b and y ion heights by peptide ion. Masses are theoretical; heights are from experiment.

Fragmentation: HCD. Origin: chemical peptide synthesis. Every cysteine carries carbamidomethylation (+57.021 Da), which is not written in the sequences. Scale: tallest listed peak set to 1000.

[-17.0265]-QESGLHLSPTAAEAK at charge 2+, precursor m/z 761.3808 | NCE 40
147.113 = 680 [y1];
218.150 = 870 [y2];
241.082 = 90 [b2];
328.114 = 130 [b3];
347.193 = 160 [y3];
385.135 = 350 [b4];
418.230 = 190 [y4];
489.267 = 120 [y5];
498.219 = 50 [b5];
512.775 = 40 [y10++];
517.251 = 20 [b10++];
590.314 = 40 [y6];
635.278 = 1000 [b6];
687.367 = 180 [y7];
748.362 = 340 [b7];
774.399 = 190 [y8];
835.394 = 440 [b8];
887.483 = 80 [y9];
932.447 = 20 [b9];
1024.542 = 40 [y10];
1033.495 = 80 [b10];
1104.532 = 90 [b11];
1175.569 = 60 [b12];
1304.612 = 30 [b13]

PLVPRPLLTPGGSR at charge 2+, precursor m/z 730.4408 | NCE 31
175.119 = 250 [y1];
211.144 = 1000 [b2];
310.213 = 375 [b3];
563.366 = 250 [b5];
575.838 = 375 [y11++];
897.515 = 500 [y9];
987.635 = 250 [b9]

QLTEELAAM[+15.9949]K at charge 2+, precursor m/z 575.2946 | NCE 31
147.113 = 550 [y1];
242.150 = 380 [b2];
294.148 = 390 [y2];
343.198 = 40 [b3];
365.185 = 490 [y3];
436.222 = 720 [y4];
472.240 = 40 [b4];
549.307 = 550 [y5];
678.349 = 760 [y6];
807.392 = 480 [y7];
908.439 = 1000 [y8];
1021.523 = 70 [y9]

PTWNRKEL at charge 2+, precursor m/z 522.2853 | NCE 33
132.102 = 110 [y1];
199.108 = 250 [b2];
389.239 = 40 [y3];
392.217 = 190 [b6++];
423.235 = 130 [y6++];
456.738 = 500 [b7++];
473.759 = 310 [y7++];
545.341 = 60 [y4];
655.331 = 30 [b5];
659.383 = 330 [y5];
783.426 = 110 [b6];
845.463 = 1000 [y6];
912.469 = 60 [b7];
946.510 = 980 [y7]

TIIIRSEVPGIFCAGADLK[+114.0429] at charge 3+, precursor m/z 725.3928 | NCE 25
215.139 = 210 [b2];
261.156 = 540 [y1];
328.223 = 50 [b3];
374.240 = 200 [y2];
407.245 = 40 [b7++];
424.700 = 50 [y7++];
456.779 = 60 [b8++];
489.267 = 90 [y3];
498.234 = 120 [y8++];
533.816 = 80 [b10++];
560.304 = 70 [y4];
590.358 = 130 [b11++];
617.325 = 210 [y5];
631.814 = 460 [y11++];
663.893 = 50 [b12++];
688.362 = 270 [y6];
813.483 = 230 [b7];
848.393 = 250 [y7];
900.969 = 50 [b17++];
912.551 = 1000 [b8];
923.978 = 60 [y16++];
980.520 = 250 [y17++];
995.461 = 420 [y8];
1066.625 = 320 [b10];
1165.567 = 60 [y10];
1179.710 = 320 [b11];
1262.620 = 190 [y11];
1326.778 = 100 [b12]

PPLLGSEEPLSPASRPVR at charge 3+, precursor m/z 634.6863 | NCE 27
175.119 = 148 [y1];
195.113 = 68 [b2];
308.197 = 171 [b3];
371.240 = 34 [y3];
391.735 = 45 [y7++];
421.281 = 193 [b4];
435.251 = 23 [y8++];
478.302 = 34 [b5];
540.320 = 466 [y10++];
565.334 = 23 [b6];
604.841 = 193 [y11++];
614.373 = 34 [y5];
669.362 = 125 [y12++];
694.377 = 68 [b7];
712.878 = 216 [y13++];
741.389 = 1000 [y14++];
782.463 = 34 [y7];
797.931 = 796 [y15++];
823.420 = 239 [b8];
854.473 = 443 [y16++];
864.470 = 102 [b17++];
902.999 = 648 [y17++];
1033.556 = 23 [b10]

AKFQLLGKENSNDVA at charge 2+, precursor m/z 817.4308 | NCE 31
189.123 = 60 [y2];
200.139 = 420 [b2];
347.208 = 220 [b3];
475.266 = 110 [b4];
565.322 = 30 [b10++];
588.350 = 230 [b5];
608.838 = 30 [b11++];
619.268 = 20 [y6];
665.859 = 90 [b12++];
701.434 = 280 [b6];
723.373 = 1000 [b13++];
748.311 = 10 [y7];
758.456 = 50 [b7];
772.907 = 240 [b14++];
781.912 = 40 [y14++];
876.406 = 50 [y8];
886.551 = 60 [b8];
933.427 = 310 [y9];
1015.594 = 50 [b9];
1046.511 = 220 [y10];
1129.636 = 60 [b10];
1159.595 = 120 [y11];
1216.668 = 40 [b11];
1287.654 = 50 [y12];
1330.711 = 30 [b12];
1434.722 = 110 [y13];
1445.738 = 30 [b13]

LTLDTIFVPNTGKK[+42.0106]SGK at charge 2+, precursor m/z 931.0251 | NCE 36
147.113 = 20 [y1];
204.134 = 20 [y2];
215.139 = 240 [b2];
291.166 = 30 [y3];
328.223 = 20 [b3];
443.250 = 120 [b4];
461.272 = 150 [y4];
544.298 = 100 [b5];
589.367 = 40 [y5];
646.388 = 110 [y6];
747.436 = 90 [y7];
861.479 = 60 [y8];
958.532 = 1000 [y9];
1057.600 = 150 [y10];
1204.668 = 200 [y11];
1317.753 = 30 [y12]

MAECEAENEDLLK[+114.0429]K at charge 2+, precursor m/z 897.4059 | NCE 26
147.113 = 140 [y1];
203.085 = 280 [b2];
389.251 = 1000 [y2];
502.335 = 380 [y3];
615.419 = 230 [y4];
621.201 = 260 [b5];
730.446 = 280 [y5];
731.846 = 160 [y11++];
796.367 = 500 [y12++];
973.531 = 600 [y7];
1102.574 = 490 [y8];
1173.611 = 940 [y9];
1302.654 = 310 [y10];
1462.684 = 180 [y11]

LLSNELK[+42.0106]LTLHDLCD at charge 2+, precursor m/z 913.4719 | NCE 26
227.175 = 380 [b2];
294.075 = 1000 [y2];
314.207 = 100 [b3];
407.159 = 30 [y3];
428.250 = 20 [b4];
522.186 = 20 [y4];
557.293 = 330 [b5];
659.245 = 450 [y5];
670.377 = 140 [b6];
710.396 = 420 [b12++];
756.872 = 20 [y12++];
766.938 = 140 [b13++];
772.329 = 310 [y6];
800.388 = 110 [y13++];
840.483 = 250 [b7];
846.953 = 120 [b14++];
856.930 = 20 [y14++];
873.377 = 720 [y7];
953.567 = 120 [b8];
986.461 = 820 [y8];
1054.614 = 70 [b9];
1156.567 = 750 [y9];
1269.651 = 530 [y10];
1304.757 = 70 [b11];
1398.693 = 160 [y11];
1419.784 = 190 [b12];
1512.736 = 160 [y12];
1532.868 = 530 [b13];
1599.768 = 420 [y13]